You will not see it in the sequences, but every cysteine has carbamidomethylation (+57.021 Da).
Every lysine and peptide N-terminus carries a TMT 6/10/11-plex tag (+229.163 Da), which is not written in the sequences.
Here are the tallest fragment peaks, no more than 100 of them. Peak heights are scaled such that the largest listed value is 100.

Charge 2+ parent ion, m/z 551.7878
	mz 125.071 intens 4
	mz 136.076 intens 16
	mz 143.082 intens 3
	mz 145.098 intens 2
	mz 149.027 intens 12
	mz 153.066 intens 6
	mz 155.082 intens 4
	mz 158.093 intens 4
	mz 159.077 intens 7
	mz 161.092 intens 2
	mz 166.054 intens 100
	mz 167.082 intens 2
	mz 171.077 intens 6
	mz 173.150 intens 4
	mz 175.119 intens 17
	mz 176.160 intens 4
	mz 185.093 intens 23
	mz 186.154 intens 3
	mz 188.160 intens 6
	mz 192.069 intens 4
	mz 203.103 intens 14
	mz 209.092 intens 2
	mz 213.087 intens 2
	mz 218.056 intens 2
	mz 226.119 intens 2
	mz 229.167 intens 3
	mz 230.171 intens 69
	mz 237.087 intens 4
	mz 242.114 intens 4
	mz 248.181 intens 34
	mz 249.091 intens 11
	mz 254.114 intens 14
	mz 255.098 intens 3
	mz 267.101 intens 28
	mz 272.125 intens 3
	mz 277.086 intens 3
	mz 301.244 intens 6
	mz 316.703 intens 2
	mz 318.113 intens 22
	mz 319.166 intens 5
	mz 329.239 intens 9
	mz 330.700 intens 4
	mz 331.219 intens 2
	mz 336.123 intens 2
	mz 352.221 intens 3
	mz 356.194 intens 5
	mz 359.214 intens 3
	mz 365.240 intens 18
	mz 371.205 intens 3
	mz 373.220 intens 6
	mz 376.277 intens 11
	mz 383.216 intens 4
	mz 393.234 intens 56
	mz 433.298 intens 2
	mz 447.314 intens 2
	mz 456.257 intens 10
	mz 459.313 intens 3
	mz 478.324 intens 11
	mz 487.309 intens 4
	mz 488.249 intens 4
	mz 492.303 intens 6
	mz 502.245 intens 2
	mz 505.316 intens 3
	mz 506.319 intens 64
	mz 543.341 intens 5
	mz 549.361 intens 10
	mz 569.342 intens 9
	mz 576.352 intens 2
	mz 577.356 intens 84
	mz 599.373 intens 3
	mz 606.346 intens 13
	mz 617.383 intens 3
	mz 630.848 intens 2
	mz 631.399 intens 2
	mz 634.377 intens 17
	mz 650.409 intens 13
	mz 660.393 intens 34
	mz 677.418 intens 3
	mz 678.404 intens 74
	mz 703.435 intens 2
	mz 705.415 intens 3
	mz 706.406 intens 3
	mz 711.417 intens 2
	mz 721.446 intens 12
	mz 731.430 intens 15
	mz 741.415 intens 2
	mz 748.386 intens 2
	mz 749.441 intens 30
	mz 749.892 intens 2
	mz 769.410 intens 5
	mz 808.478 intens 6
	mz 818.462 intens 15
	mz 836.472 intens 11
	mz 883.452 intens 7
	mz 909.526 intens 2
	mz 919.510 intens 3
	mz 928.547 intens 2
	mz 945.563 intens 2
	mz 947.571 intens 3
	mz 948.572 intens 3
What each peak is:
imm Y: 136.076
internal AS: 159.077
y(1): 166.054
y(2)-CH4SO: 203.103
cleaved tag: 230.171
y(2)-H2O: 249.091
y(2): 267.101
y(3)-H2O: 336.123
a(1): 365.240
b(1): 393.234
a(2): 478.324
b(2): 506.319
a(3): 549.361
b(3): 577.356
a(4): 650.409
b(4)-H2O: 660.393
b(4): 678.404
a(5): 721.446
b(5)-H2O: 731.430
b(5): 749.441
a(6): 808.478
b(6)-H2O: 818.462
b(6): 836.472
b(7)-H2O: 919.510
ID: YLATASTM[Oxidation]
Confidence in the match: 0.99
Mods: oxidation on M8 | Calculated mass: 1101.5579 Da | Error: +2.8 ppm | Intensity explained: 64% | Bond coverage: 7 of 7 | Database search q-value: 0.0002 | Protein: Myelin basic protein (Mbp, P04370) | Protein's organism: Mus musculus | Neutral mass: 1101.561 Da | Peptide ends: one end was not made by the enzyme | Order not fixed by the main ion series: none

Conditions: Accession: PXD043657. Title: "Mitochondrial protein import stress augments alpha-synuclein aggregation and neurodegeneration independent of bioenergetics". The sample was obtained from Mus musculus. Digestion was done with trypsin. Data were collected on Orbitrap Fusion Lumos.